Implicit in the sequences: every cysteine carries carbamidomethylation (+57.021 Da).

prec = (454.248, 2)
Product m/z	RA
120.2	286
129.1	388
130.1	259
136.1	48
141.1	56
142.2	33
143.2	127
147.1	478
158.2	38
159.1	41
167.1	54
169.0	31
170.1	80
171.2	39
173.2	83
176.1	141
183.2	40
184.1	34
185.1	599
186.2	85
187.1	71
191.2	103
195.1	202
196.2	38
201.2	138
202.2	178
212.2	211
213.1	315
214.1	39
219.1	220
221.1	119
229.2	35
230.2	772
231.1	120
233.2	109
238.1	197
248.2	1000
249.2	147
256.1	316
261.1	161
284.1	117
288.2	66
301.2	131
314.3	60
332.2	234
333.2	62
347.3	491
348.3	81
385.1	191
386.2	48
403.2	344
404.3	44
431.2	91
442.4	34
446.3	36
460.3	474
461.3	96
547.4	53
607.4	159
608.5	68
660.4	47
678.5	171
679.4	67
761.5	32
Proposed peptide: DNAFLVTK 99%
Theoretical neutral mass: 906.4811 Da | Explained intensity: 52% | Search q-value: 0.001
Peak labels:
y2 248.2
b2 230.2
y3 347.3
y1 147.1
y4 460.3
y1-H2O 129.1
b2-NH3 213.1
Imm-F 120.2
b2-H2O 212.2
a2 202.2
y6 678.5
y5 607.4
b3 301.2
b3-NH3 284.1
y4 iso1 461.3
b4-NH3 431.2
y5 iso1 608.5
y6 iso1 679.4
b7 761.5

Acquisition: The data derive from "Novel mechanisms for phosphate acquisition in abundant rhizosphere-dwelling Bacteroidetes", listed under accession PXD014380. Sample from Flavobacterium sp. 316. Conditions of this sample: strain: DSM2064 (UW101); treatment: phosphate deplete; dose: 50 µM KH2PO4; medium: Minimal A medium with glucose. Digest: trypsin. The mass spectrometer was Orbitrap Fusion ETD. Expect fragment mass errors of up to 0.5 m/z.